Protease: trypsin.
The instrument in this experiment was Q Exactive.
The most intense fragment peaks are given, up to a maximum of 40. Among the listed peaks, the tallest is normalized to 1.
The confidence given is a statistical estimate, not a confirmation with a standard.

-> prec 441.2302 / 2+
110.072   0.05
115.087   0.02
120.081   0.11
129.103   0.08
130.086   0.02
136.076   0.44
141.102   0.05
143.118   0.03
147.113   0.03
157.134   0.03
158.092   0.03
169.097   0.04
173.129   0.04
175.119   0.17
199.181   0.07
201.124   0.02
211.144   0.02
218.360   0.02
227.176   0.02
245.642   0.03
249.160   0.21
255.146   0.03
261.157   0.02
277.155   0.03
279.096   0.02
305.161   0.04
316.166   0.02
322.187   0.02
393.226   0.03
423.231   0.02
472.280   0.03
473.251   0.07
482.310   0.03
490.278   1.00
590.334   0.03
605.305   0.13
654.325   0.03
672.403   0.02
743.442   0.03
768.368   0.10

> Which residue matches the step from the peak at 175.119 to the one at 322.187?
The gap comes to 147.068. The residue that fits is phenylalanine (F), residue mass 147.068.

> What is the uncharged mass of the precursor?
Taking the proton mass 1.00728 off the m/z and then multiplying by 2 gives 880.446 Da.

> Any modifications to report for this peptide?
No.

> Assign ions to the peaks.
y1 +R = 175.119; y2 +F = 322.187; y3 +A = 393.226; y4 +P = 490.278; y4^2+ = 245.642; y5 +D = 605.305; y6 +Y = 768.368; b2 +IY = 277.155; y1-NH3 = 158.092; y2-NH3 = 305.161; y4-NH3 = 473.251; a2 = 249.160; internal PA-CO = 141.102; internal PA = 169.097; internal YD = 279.096; internal PAF = 316.166; Imm-F = 120.081; Imm-Y = 136.076

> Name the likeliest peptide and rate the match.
{"IYDPAFR": "99%"}

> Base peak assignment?
What appears at m/z 490.278 is y4, namely the last 4 residues (PAFR), charge 1+.